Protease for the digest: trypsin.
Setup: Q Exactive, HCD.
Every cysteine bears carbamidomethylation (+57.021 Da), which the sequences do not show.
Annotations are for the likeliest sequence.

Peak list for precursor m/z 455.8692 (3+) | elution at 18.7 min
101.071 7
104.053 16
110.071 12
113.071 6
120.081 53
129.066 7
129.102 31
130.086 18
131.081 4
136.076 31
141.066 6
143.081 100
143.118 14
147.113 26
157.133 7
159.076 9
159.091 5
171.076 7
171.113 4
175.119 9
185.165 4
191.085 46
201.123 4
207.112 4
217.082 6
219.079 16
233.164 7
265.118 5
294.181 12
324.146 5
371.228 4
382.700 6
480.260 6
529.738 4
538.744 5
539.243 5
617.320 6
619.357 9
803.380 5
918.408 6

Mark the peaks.
101.071 internal AG-CO
104.053 imm. M
110.071 imm. H
120.081 imm. F
129.066 internal AG
129.102 y1-H2O
130.086 y1-NH3
131.081 internal GT-CO
141.066 internal GT-H2O
147.113 y1
159.076 internal GT
159.091 imm. W
191.085 a2
217.082 internal TD
219.079 b2
294.181 y2
324.146 internal HW
480.260 y3
529.738 y9-H2O(2+)
538.744 y9(2+)
539.243 y9(2+)+i
617.320 y4
803.380 y6
918.408 y7

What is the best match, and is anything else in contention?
{"SMAGTDADHWFK": "99%"}

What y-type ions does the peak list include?
y1, y2, y3, y4, y6, y7 and y9.